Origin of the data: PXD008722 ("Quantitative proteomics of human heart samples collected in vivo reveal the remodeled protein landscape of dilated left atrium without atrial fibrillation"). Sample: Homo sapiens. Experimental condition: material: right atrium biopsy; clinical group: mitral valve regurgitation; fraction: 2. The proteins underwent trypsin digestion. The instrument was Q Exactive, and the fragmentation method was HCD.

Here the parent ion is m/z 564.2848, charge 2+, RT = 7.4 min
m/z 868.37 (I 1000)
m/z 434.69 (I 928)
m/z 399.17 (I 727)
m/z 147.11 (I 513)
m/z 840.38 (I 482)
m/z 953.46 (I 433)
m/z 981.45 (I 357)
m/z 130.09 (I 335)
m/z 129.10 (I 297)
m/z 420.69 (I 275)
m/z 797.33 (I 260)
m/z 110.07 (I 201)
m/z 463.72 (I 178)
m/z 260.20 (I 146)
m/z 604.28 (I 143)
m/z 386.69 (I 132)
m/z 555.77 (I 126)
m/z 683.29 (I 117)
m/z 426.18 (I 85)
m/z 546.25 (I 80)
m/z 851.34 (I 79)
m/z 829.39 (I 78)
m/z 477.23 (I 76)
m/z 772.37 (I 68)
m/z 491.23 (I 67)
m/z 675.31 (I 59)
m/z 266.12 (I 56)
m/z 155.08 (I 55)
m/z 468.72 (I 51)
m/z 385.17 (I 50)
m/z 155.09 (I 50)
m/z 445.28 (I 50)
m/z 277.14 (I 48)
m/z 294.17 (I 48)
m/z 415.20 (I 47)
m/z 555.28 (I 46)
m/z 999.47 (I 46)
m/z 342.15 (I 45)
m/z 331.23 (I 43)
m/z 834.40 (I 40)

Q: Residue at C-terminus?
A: Residue: lysine (K).

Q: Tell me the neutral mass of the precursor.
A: That works out to 1126.555 Da: (m/z − 1.00728) × 2.

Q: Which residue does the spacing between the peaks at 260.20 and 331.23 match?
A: The observed gap, 71.03, agrees with the residue mass of alanine (A), 71.04.

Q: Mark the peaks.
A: 147.11 y1 +K, 260.20 y2 +I, 331.23 y3 +A, 445.28 y4 +N, 834.40 y7 +EME, 294.17 b2 +HR, 683.29 b5 +EME, 342.15 b5++, 797.33 b6 +N, 399.17 b6++, 868.37 b7 +A, 434.69 b7++, 981.45 b8 +I, 491.23 b8++, 129.10 y1-H2O, 130.09 y1-NH3, 277.14 b2-NH3, 851.34 b7-NH3, 426.18 b7-NH3++, 840.38 a7, 953.46 a8, 555.28 prec-H2O++, 555.77 prec-NH3++, 110.07 H immonium

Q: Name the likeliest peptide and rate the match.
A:
- HREMENAIK | very high, 99%

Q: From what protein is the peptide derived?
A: Caveolae-associated protein 4 (CAVIN4, Q5BKX8), residues 58 to 66.

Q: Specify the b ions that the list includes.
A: b2, b5, b6, b7 and b8.

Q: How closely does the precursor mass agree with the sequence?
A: The calculated m/z equals 564.2849; accordingly, the error equals -0.2 ppm.